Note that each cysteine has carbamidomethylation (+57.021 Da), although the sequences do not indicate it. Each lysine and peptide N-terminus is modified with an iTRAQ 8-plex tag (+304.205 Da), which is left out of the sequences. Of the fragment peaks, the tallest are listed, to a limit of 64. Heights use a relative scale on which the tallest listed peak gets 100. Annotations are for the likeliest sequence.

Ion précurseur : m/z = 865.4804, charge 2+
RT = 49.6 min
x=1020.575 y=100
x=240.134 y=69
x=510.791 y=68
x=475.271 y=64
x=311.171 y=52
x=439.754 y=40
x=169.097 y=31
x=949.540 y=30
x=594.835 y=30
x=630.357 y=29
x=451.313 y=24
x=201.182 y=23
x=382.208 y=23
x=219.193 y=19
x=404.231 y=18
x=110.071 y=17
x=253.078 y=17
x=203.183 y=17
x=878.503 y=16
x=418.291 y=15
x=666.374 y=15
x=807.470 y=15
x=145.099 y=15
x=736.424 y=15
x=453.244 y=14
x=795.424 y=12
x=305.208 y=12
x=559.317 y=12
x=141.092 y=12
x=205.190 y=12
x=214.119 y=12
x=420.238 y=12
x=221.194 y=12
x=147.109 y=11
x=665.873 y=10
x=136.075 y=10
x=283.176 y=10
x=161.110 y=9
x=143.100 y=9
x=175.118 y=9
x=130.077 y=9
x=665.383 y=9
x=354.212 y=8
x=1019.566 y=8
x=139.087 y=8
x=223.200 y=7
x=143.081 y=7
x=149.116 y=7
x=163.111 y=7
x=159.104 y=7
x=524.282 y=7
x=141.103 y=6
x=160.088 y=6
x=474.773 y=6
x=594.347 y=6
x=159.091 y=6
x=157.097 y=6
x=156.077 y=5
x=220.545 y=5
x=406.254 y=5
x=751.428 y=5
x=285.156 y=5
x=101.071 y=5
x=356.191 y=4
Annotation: 594.347 is b3 +FAA; 665.383 is b4 +A; 736.424 is b5 +A; 807.470 is b6 +A; 878.503 is b7 +A; 949.540 is b8 +A; 1020.575 is b9 +A; 169.097 is y2-H2O; 240.134 is y3-H2O; 311.171 is y4-H2O
Match: FAAAAAAAAPAAAAAAAP (strong)
Formula: C71[13C]7H124N21[15N]O22
Calculated monoisotopic mass: 1728.9466 Da
Matched intensity: 31%
Bond coverage: 7 of 17
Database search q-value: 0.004
Protein: 60S acidic ribosomal protein P0 (C7M84_022653, A0A3R7T0I1)
Location: 275-292
Organism: Penaeus vannamei
Precursor neutral mass: 1728.946 Da
Peptide ends: one end was not made by the enzyme
Residues the ladder does not order: F1-A3, P10-P18

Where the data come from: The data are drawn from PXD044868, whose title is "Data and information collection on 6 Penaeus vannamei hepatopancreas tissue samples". Species sampled: Penaeus vannamei. Sample conditions: material: hepatopancreas; treatment: white spot syndrome virus infection; time: 12 h post infection. Protease used: trypsin. The instrument was Q Exactive HF.